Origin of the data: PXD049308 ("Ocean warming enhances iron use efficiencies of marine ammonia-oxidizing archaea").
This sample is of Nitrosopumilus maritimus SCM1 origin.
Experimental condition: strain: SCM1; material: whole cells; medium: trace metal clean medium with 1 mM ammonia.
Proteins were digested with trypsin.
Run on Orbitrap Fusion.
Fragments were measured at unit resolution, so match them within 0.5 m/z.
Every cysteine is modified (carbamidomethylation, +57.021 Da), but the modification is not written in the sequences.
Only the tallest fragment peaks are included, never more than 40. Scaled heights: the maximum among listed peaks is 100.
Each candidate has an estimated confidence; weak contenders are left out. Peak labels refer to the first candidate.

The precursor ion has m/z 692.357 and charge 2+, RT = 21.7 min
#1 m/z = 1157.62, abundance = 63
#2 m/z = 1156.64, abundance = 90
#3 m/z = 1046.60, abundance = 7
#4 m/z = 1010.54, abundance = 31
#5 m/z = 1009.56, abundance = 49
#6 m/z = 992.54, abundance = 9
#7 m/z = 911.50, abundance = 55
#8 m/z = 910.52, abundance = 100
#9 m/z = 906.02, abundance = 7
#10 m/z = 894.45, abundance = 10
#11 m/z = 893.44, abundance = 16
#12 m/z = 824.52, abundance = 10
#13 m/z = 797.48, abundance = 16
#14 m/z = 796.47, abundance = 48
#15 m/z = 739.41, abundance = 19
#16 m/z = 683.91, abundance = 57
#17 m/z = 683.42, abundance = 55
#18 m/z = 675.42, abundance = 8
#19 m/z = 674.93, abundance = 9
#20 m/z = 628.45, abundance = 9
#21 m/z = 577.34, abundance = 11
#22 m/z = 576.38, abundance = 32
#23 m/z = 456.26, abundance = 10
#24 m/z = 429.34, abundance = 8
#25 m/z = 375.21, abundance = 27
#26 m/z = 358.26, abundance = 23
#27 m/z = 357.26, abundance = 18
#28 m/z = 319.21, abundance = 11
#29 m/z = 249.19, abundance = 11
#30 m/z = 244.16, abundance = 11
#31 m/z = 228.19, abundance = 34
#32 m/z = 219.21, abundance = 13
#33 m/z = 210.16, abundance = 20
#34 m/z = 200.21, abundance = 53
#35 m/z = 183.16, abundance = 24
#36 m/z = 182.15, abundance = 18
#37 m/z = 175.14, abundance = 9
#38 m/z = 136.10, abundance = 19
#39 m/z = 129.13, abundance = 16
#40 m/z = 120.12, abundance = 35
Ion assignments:
175.14 → y1+ +R
319.21 → y3+ +GS
576.38 → y6+ +GSI
739.41 → y7+ +Y
796.47 → y8+ +G
910.52 → y9+ +N
1009.56 → y10+ +V
1156.64 → y11+ +F
228.19 → b2+ +QV
375.21 → b3+ +F
244.16 → y2-H2O+
893.44 → y9-NH3+
992.54 → y10-NH3+
210.16 → b2-H2O+
357.26 → b3-H2O+
358.26 → b3-NH3+
200.21 → a2+
628.45 → y12++ or b6-NH3+
683.42 → precursor-H2O++
120.12 → immonium F
136.10 → immonium Y
577.34 → y6+ 13C
797.48 → y8+ 13C
894.45 → y9-NH3+ 13C
911.50 → y9+ 13C
1010.54 → y10+ 13C
1157.62 → y11+ 13C
Proposed sequence: QVFVNGYGSIGSR (near certain)
Calculated monoisotopic mass: 1382.6943 Da; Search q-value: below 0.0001; Protein: Glyceraldehyde-3-phosphate dehydrogenase (NAD(P)(+)) (Phosphorylating) (Nmar_0831, A9A5L6); Protein's organism: Nitrosopumilus maritimus; Order not shown by the fragments: Q1-V2, G8-I10, G11-S12